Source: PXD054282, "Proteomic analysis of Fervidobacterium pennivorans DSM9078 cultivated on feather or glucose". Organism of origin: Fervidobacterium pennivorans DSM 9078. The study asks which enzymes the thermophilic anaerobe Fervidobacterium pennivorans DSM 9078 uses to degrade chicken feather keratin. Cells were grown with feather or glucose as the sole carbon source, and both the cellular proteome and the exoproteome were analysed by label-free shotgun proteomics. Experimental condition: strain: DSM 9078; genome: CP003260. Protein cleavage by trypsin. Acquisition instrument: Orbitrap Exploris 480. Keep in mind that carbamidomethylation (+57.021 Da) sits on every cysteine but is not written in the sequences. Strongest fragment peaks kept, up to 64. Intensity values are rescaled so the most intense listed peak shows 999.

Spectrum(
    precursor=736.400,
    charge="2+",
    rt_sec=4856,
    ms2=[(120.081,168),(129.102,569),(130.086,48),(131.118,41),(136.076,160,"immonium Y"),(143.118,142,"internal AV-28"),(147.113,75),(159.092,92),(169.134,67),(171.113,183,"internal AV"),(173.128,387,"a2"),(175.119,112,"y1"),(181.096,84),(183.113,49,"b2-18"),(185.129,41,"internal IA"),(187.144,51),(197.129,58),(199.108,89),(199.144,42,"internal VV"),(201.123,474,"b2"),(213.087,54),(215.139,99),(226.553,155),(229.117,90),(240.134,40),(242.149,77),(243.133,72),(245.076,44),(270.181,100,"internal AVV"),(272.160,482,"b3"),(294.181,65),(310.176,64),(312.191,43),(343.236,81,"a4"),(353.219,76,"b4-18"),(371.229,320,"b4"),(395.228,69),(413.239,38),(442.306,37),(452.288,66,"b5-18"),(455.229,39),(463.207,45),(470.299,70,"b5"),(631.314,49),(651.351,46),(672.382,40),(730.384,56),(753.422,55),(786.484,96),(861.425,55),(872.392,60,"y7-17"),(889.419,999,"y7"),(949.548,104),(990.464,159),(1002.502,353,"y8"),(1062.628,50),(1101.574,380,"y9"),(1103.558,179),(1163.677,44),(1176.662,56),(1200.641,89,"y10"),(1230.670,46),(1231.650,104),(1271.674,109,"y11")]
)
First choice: SIAVVIPYYGYAR (99%)
Formula: C71H106N16O18 | Monoisotopic mass: 1470.7871 Da | Intensity explained: 58% | Bond coverage: 6 of 12 | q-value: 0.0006 | Source protein: Ribose-phosphate pyrophosphokinase (prs, H9UBV1) | Measured neutral mass: 1470.785 Da | Specificity: one end was not made by the enzyme | Order taken from the database: S1-I2, P7-A12